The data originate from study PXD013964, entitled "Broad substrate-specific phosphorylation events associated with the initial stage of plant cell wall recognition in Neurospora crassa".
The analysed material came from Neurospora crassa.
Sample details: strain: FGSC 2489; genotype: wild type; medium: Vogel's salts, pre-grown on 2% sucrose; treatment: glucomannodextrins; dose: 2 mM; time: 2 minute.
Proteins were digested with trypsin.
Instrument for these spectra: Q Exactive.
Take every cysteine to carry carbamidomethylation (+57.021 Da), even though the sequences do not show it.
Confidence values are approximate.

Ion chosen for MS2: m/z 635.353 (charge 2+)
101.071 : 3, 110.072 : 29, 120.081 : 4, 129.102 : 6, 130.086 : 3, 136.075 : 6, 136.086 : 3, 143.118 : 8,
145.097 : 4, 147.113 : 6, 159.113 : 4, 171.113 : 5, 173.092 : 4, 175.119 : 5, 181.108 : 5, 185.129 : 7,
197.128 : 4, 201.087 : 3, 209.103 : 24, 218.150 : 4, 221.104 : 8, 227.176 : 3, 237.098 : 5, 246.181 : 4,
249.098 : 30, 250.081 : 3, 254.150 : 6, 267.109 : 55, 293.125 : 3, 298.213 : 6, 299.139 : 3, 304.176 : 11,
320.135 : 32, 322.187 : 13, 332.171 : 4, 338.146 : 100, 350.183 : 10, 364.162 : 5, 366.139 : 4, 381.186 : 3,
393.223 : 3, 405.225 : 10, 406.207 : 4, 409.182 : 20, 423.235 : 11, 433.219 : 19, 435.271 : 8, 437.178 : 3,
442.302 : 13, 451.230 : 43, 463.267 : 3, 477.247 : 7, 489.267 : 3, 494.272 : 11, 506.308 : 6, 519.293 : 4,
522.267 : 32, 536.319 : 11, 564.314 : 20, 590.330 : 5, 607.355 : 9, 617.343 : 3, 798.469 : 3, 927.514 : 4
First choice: GLTAEDIQPVVK (90%)
Modified residues: none | Formula: C56H96N14O19 | Explained intensity: 9% | Bond coverage: 6 of 11 | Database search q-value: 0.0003 | Taxon: Neurospora crassa | Order not fixed by the main ion series: G1-L2, T3-A4, D6-Q8, P9-V10
Fragment annotation: Imm-Q = 101.071 | y1-H2O = 129.102 | y1-NH3 = 130.086 | a2 = 143.118 | y1 = 147.113 | b2 = 171.113 | y2 = 246.181 | b3-H2O = 254.150 | y4 = 442.302 | y7 = 798.469 | y8 = 927.514